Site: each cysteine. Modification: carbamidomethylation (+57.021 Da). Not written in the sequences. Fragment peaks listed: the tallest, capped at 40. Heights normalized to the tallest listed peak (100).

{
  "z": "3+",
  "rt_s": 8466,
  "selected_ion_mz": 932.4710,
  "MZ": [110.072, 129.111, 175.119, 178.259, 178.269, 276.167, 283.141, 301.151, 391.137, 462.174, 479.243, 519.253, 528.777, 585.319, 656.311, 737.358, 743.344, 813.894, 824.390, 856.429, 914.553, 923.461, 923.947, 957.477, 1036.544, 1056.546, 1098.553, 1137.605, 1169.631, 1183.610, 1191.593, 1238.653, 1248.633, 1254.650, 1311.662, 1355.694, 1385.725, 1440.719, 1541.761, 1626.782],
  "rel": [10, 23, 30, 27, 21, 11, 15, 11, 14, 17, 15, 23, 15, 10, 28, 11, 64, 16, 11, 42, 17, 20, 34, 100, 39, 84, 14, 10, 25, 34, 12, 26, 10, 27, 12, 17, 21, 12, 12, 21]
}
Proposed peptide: GGSVIGEHSVLFAGEGEIVTLSHSAADR
How sure: 0.99
Competing matches: none found
Formula: C120H191N35O42; Calculated monoisotopic mass: 2794.3886 Da; Explained intensity: 76%; Bonds covered: 19 of 27; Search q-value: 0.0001; Protein's organism: Rhizobium etli; Observed mass: 2794.391 Da
Annotation:
175.12 y1+
519.25 y5+
656.31 y6+
743.34 y7+
856.43 y8+
957.48 y9+
479.24 y9++
1056.55 y10+
528.78 y10++
1169.63 y11+
585.32 y11++
1355.69 y13+
1541.76 y15+
1098.55 y21++
1191.59 y23++
301.15 b4+
737.36 b8+
824.39 b9+
923.46 b10+
1036.54 b11+
1183.61 b12+
1254.65 b13+
1311.66 b14+
1440.72 b15+
1626.78 b17+
813.89 b17++
283.14 b4-H2O+
110.07 H immonium

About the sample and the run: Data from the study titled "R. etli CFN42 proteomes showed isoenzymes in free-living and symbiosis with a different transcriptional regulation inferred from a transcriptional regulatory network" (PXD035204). The sample is from Rhizobium etli CFN 42. Conditions of this sample: strain: CFN42; material: free-living cells; setting: free-living culture; time: 6 h growth; medium: minimal medium with ammonium chloride and succinate. Digestion of the proteins employed trypsin. Fragment spectra were generated by HCD and measured on LTQ.